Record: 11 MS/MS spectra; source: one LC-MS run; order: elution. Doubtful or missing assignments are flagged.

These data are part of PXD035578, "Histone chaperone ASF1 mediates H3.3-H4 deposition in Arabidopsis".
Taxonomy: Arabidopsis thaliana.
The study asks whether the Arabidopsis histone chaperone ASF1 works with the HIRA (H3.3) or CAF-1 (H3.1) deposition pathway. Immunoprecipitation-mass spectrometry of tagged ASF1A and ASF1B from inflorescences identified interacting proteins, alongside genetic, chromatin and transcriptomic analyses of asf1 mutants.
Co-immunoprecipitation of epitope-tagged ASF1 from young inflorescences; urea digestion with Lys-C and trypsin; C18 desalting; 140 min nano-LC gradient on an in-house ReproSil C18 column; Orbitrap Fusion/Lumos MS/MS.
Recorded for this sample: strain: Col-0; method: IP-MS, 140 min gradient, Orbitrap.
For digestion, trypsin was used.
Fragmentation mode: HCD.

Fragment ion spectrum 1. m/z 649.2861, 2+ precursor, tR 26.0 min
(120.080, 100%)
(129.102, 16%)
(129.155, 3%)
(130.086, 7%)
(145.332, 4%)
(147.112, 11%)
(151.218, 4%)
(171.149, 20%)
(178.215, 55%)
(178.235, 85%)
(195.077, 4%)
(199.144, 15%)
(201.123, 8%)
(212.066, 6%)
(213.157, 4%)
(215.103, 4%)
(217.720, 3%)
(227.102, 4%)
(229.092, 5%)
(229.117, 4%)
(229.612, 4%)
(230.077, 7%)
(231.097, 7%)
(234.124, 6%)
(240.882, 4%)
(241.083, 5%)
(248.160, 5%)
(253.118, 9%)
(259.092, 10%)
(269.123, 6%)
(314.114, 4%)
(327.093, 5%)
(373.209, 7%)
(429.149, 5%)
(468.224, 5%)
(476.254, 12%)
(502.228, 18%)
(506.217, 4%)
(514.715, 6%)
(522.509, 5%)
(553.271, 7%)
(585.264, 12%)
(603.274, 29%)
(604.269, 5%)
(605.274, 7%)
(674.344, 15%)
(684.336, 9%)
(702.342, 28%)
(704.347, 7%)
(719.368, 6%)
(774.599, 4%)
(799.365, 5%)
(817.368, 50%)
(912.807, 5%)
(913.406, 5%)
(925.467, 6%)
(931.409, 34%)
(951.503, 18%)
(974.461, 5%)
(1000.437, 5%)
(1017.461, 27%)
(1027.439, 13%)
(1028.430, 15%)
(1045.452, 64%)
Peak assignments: y2 253.118, b4 502.228, b5 603.274, b6 702.342, b7 817.368, b8 931.409, b9 1045.452, b2-NH3 269.123, b5-H2O 585.264, b6-H2O 684.336, b7-H2O 799.365, b8-H2O 913.406, b9-H2O 1027.439, b9-NH3 1028.430, b9-NH3²⁺ 514.715, a6 674.344, a9 1017.461, TV internal 201.123, VD internal 215.103, NN internal 229.092, DN internal 230.077, immonium F 120.080
Best candidate: ERTDTVDNNFS [secure, 99%]
Elemental formula: C52H80N16O23
Error: -0.4 ppm
Explained intensity: 54%
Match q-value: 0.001
Order not fixed by the main ion series: E1-D4, F10-S11

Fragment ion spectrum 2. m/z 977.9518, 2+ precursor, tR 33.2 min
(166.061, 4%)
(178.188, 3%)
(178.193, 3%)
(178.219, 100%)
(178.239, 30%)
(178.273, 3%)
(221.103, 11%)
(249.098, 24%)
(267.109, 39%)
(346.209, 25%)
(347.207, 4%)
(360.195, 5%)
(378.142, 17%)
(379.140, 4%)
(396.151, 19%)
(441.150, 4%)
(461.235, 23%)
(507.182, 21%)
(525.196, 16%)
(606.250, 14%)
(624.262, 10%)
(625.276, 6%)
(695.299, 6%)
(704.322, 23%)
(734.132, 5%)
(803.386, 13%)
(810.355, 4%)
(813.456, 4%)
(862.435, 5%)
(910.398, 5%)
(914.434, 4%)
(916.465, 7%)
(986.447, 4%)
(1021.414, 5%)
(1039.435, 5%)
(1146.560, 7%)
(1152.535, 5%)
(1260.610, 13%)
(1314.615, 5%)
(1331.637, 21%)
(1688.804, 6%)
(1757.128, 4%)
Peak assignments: y4 346.209, y5 461.235, y7 704.322, y8 803.386, y9 916.465, y11 1146.560, y12 1260.610, y13 1331.637, y16 1688.804, b2 267.109, b3 396.151, b4 525.196, b5 624.262, b6 695.299, b8 910.398, b9 1039.435, b10 1152.535, y13-NH3 1314.615, b2-H2O 249.098, b3-H2O 378.142, b4-H2O 507.182, b5-H2O 606.250, b9-H2O 1021.414
Best candidate: EHEEVANTELVNEN[+0.9840]GAAK [secure, 98%]
Elemental formula: C80H127N23O34
Error: -1.3 ppm
Explained intensity: 61%
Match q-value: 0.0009
Order not fixed by the main ion series: E1-H2, N12-E13, G15-K18

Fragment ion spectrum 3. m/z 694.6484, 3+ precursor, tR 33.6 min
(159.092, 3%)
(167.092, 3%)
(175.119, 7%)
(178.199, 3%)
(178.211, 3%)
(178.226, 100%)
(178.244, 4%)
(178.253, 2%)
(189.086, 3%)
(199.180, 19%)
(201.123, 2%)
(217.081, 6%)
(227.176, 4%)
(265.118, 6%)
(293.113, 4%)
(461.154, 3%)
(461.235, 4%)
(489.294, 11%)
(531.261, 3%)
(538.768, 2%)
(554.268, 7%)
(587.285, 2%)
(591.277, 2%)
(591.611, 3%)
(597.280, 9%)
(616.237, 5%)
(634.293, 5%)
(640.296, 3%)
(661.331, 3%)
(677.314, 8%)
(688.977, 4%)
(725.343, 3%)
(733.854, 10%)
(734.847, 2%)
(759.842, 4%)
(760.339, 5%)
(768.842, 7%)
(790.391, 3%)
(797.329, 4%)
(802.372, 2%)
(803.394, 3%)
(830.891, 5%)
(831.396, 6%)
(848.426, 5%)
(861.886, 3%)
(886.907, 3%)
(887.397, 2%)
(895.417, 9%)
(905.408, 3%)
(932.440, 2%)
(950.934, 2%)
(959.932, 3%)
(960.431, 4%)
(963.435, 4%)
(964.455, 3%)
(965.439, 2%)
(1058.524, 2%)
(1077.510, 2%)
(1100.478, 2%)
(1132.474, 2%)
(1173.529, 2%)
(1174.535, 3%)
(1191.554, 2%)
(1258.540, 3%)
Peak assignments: y1 175.119, y3 489.294, y6 790.391, y7 905.408, y8²⁺ 531.261, y10²⁺ 677.314, y11²⁺ 733.854, y12²⁺ 830.891, y12³⁺ 554.268, y13²⁺ 895.417, y13³⁺ 597.280, y14²⁺ 959.932, y14³⁺ 640.296, b2 293.113, b4 616.237, b12²⁺ 797.329, y4-NH3 587.285, y7-H2O 887.397, y9-NH3 1173.529, y11-NH3²⁺ 725.343, y13-NH3²⁺ 886.907, y14-H2O²⁺ 950.934, a2 265.118, parent-NH3³⁺ 688.977, immonium W 159.092, y12²⁺ M+1 831.396, y14²⁺ M+1 960.431, y9-NH3 M+1 1174.535
Best candidate: YEEH[+57.0215]LYERDEGDKWR [favoured, 70%] or other [outside chance, 30%]

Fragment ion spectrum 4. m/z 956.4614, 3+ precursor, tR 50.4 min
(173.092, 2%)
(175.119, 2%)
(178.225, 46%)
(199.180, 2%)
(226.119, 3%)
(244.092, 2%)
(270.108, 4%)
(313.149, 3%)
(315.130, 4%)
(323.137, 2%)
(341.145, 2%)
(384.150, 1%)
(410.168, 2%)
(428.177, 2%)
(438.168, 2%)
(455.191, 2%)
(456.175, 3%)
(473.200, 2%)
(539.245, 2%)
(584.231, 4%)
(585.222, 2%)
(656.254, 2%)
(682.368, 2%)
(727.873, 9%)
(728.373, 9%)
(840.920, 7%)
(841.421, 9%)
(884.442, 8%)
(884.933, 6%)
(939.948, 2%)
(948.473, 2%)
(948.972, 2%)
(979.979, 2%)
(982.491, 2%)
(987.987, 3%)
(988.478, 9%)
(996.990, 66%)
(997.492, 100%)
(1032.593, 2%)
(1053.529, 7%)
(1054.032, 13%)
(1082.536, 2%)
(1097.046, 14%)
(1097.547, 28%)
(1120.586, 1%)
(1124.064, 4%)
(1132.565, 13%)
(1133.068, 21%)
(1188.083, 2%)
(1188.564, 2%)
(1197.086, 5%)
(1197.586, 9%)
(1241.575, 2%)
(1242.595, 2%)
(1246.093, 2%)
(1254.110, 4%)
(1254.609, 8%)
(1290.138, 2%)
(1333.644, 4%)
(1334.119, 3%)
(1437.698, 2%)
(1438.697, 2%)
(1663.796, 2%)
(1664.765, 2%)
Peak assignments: y1 175.119, y14²⁺ 727.873, y16²⁺ 840.920, y17²⁺ 884.442, y18²⁺ 948.473, y19²⁺ 996.990, y20²⁺ 1053.529, y21²⁺ 1097.046, y22²⁺ 1132.565, y23²⁺ 1197.086, y24²⁺ 1254.110, b5 473.200, y6-NH3 682.368, y10-H2O 1082.536, y12-NH3 1241.575, y14-NH3 1437.698, y16-NH3 1663.796, y18-NH3²⁺ 939.948, y19-H2O²⁺ 987.987, y19-NH3²⁺ 988.478, y22-NH3²⁺ 1124.064, y23-H2O²⁺ 1188.083, y23-NH3²⁺ 1188.564, b3-H2O 270.108, b4-H2O 341.145, b5-H2O 455.191, b5-NH3 456.175, b6-H2O 584.231, b6-NH3 585.222, b7-NH3 656.254, a2 173.092, PQS internal 313.149, ANE internal 315.130, PQSPE internal 539.245, y14²⁺ M+1 728.373, y16²⁺ M+1 841.421, y18²⁺ M+1 948.972, y19²⁺ M+1 997.492, y20²⁺ M+1 1054.032, y21²⁺ M+1 1097.547, y22²⁺ M+1 1133.068, y23²⁺ M+1 1197.586, y24²⁺ M+1 1254.609, y14-NH3 M+1 1438.697
Best candidate: EASANEASLPQSPEPVSASEANPSPSRR as its M+2 isotope [probable, 90%]
Elemental formula: C117H189N37O47
Explained intensity: 82%
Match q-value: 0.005
Protein: Protease Do-like 9 (DEGP9, Q9FL12)
Protein positions: 28-55
Taxon: Arabidopsis thaliana
Order not fixed by the main ion series: E1-A4, P13-E14, P15-R27

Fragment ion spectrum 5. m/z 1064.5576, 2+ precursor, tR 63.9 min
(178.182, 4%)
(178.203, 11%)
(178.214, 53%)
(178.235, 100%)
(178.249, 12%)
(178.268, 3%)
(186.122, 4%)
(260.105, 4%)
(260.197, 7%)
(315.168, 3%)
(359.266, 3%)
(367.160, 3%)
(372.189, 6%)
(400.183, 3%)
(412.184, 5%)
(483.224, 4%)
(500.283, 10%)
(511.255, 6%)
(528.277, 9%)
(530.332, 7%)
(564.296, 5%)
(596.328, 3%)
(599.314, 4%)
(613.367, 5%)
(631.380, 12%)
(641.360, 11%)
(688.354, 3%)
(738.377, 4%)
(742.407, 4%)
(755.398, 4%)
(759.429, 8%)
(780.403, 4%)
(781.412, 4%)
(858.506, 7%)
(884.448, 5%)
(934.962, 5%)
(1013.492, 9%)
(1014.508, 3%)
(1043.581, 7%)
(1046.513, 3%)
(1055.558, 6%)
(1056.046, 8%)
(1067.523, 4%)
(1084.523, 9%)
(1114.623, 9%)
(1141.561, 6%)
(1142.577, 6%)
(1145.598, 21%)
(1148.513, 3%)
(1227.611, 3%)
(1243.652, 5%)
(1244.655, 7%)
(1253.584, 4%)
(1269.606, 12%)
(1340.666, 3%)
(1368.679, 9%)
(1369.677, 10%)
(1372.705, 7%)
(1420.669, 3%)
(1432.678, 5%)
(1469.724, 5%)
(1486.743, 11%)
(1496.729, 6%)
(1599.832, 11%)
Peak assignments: y2 260.197, y3 359.266, y5 530.332, y6 631.380, y7 759.429, y8 858.506, y10 1043.581, y11 1114.623, y12 1243.652, y13 1372.705, y14 1486.743, y15 1599.832, b2 186.122, b3 315.168, b5 528.277, b6 641.360, b7 755.398, b8 884.448, b9 1013.492, b10 1084.523, b11 1141.561, b12 1269.606, b13 1368.679, b14 1496.729, y6-H2O 613.367, y7-NH3 742.407, y14-NH3 1469.724, b4-NH3 412.184, b5-NH3 511.255, b7-NH3 738.377, a5 500.283, parent-NH3²⁺ 1055.558, TGNV internal 372.189, GENV internal 400.183, y12 M+1 1244.655, b13 M+1 1369.677
Best candidate: KGENVLNEEAGQVQTGNVLK as its M+1 isotope [secure, 99%]
Elemental formula: C89H151N27O33
Explained intensity: 47%
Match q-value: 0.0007
Order not fixed by the main ion series: K1-G2, N4-V5, G16-N17, L19-K20

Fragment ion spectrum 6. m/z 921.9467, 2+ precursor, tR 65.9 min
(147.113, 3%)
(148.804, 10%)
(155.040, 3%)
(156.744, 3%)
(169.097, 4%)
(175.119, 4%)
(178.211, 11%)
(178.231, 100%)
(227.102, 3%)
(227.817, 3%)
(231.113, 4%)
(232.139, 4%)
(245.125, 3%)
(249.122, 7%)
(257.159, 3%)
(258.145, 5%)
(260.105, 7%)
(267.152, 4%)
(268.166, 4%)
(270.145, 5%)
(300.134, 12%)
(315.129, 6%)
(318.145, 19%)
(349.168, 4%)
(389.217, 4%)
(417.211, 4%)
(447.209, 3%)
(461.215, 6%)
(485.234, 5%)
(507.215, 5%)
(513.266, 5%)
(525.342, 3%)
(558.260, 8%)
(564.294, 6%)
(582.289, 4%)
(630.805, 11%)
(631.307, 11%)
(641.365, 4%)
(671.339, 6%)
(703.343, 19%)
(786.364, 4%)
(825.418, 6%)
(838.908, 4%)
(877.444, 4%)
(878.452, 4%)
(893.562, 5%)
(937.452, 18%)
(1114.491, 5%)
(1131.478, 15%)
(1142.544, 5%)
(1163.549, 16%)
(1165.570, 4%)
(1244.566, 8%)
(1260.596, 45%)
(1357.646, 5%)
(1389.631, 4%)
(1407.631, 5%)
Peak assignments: y1 147.113, y4 507.215, y6 703.343, y8 937.452, y10 1163.549, y11 1260.596, y11²⁺ 630.805, b2 249.122, b5 582.289, y2-H2O 258.145, y15-H2O²⁺ 838.908, b2-H2O 231.113, b3-H2O 318.145, b4-H2O 417.211, PVA internal 268.166, PEPH internal 461.215, y11²⁺ M+1 631.307
Best candidate: FTSVFPPEPHPVAC[+57.0215]EK as its M+1 isotope [probable, 90%]
Elemental formula: C85H124N20O24S
Explained intensity: 38%
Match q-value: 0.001
Order not fixed by the main ion series: F1-T2, S3-F5, P7-E8, P9-H10, P11-V12, A13-E15

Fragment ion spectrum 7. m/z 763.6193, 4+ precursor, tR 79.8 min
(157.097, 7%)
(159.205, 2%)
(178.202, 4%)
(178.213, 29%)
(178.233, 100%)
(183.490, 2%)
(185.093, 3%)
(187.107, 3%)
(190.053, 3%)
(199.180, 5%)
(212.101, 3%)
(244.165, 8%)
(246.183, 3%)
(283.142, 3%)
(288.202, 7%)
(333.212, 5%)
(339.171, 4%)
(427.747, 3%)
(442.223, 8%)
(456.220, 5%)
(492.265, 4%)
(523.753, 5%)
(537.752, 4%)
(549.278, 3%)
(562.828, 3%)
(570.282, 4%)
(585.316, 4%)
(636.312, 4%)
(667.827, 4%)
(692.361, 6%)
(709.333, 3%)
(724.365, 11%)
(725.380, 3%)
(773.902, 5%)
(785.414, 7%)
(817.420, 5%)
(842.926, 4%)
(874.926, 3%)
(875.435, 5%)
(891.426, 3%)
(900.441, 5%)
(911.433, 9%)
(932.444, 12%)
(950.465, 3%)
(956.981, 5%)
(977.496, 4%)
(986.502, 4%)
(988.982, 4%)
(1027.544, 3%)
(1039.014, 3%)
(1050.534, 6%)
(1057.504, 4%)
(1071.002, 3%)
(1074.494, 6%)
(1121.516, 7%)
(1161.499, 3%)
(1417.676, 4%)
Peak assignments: y2 246.183, y3 333.212, y11 1121.516, y13²⁺ 667.827, y14²⁺ 724.365, y15²⁺ 773.902, y16²⁺ 817.420, y17²⁺ 874.926, y18²⁺ 932.444, y19²⁺ 988.982, b2 185.093, b6 636.312, b8 911.433, b8²⁺ 456.220, b9 1074.494, b9²⁺ 537.752, b12²⁺ 709.333, y16-CH4SO²⁺ 785.414, y17-CH4SO²⁺ 842.926, y18-CH4SO²⁺ 900.441, b17-NH3²⁺ 956.981, a2 157.097, PSQVH internal 549.278, y17²⁺ M+1 875.435
Best candidate: SPSQVHQFYLDDSVLGRPGSDGEM[+15.9949]VSVK as its M+1 isotope [favoured, 75%] or SPSQVHQFYLDDSVLGRP[+15.9949]GSDGEMVSVK as its M+1 isotope [outside chance, 15%]
Protein: At1g13730 (At1g13730, Q9LMX6)
Protein positions: 30-57
Taxon: Arabidopsis thaliana

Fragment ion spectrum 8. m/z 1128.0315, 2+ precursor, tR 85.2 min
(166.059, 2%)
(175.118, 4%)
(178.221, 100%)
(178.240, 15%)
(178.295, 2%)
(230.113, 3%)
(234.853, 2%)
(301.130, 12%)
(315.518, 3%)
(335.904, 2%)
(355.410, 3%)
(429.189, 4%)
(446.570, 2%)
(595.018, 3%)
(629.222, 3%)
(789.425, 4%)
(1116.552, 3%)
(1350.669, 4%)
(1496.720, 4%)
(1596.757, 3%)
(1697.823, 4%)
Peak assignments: y1 175.118, y13 1596.757, y14 1697.823, b2 301.130, b3 429.189
Best candidate: YHQQTTSYELNALSQEWR as its M+1 isotope [probable, 90%]
Elemental formula: C99H144N28O33
Explained intensity: 14%
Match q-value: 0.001
Order not fixed by the main ion series: Y1-H2, T6-W17

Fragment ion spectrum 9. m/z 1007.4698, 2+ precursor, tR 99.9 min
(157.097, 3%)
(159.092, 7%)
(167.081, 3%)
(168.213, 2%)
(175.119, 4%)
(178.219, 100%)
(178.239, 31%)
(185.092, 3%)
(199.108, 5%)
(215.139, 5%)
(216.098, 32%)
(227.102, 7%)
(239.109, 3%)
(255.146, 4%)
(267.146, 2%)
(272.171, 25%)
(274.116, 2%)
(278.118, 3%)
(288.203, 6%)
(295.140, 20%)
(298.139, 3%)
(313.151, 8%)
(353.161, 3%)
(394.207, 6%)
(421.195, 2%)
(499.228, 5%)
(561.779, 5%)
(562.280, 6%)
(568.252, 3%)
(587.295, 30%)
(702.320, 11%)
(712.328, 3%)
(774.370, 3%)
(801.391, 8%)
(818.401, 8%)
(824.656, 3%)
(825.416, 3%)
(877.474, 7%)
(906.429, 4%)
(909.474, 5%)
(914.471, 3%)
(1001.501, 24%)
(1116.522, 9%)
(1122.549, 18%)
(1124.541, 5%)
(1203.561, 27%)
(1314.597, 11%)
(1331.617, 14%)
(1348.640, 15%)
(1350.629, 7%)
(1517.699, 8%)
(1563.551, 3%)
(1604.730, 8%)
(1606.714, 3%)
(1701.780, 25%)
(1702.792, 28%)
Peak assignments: y1 175.119, y2 272.171, y4 587.295, y5 702.320, y6 801.391, y7 914.471, y8 1001.501, y9 1116.522, y10 1203.561, y11 1331.617, y12 1517.699, y13 1604.730, y14 1701.780, b2 185.092, b3 313.151, y2-NH3 255.146, y11-NH3 1314.597, y15-H2O²⁺ 906.429, b2-H2O 167.081, b3-H2O 295.140, a2 157.097, EP-CO internal 199.108, SQ internal 216.098, EP internal 227.102, SW internal 274.116, QPSW internal 499.228, immonium W 159.092, y14 M+1 1702.792
Best candidate: PSQPSWQSDSLVDWEPR [secure, 99%]
Elemental formula: C89H128N24O30
Error: +1.1 ppm
Explained intensity: 56%
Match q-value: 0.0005
Order not fixed by the main ion series: P1-S2, W14-E15

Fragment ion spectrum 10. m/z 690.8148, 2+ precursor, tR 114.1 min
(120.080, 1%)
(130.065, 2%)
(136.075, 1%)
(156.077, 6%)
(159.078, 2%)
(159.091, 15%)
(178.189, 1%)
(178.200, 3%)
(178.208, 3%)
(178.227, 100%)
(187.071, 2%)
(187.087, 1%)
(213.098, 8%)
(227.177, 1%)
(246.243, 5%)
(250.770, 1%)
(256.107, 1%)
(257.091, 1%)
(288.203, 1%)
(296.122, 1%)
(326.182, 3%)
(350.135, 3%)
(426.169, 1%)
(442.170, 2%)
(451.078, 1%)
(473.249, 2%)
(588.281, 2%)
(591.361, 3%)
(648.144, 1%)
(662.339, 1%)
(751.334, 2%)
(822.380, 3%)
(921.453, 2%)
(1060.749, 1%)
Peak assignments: y1 156.077, y2 213.098, y3 326.182, y4 473.249, y5 588.281, y6 751.334, y7 822.380, y8 921.453, b2 187.071, b4-H2O 442.170, a2 159.078, AYD internal 350.135, immonium F 120.080, immonium Y 136.075, immonium W 159.091
Best candidate: GEWSVAYDFLGH [secure, 99%]
Elemental formula: C65H85N15O19
Error: +0.3 ppm
Explained intensity: 29%
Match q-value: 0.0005
Order not fixed by the main ion series: G1-E2, W3-S4

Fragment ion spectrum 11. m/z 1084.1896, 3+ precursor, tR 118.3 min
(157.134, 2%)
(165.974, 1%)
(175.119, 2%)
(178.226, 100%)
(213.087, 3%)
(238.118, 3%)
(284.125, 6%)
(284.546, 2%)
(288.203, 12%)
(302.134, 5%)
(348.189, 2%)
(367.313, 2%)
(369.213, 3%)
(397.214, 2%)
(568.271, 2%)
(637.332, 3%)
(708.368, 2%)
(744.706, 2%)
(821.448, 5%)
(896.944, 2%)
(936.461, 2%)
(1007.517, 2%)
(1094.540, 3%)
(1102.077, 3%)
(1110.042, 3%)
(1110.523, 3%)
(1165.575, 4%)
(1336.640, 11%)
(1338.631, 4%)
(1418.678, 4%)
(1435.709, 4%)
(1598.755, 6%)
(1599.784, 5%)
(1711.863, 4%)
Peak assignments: y1 175.119, y2 288.203, y5 637.332, y6 708.368, y7 821.448, y8 936.461, y9 1007.517, y10 1094.540, y11 1165.575, y13 1336.640, y14 1435.709, y15 1598.755, y16 1711.863, y21²⁺ 1110.042, b3 302.134, y14-NH3 1418.678, b2-H2O 213.087, b3-H2O 284.125, b4-H2O 397.214, b11-H2O 1110.523
Best candidate: ETAITSIAEDPDGHTIYVGNASADLASFDIR as its M+1 isotope [secure, 99%]
Elemental formula: C140H217N37O52
Explained intensity: 40%
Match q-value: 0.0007
Order not fixed by the main ion series: E1-A3, I4-D10, P11-T15, G19-N20, S27-D29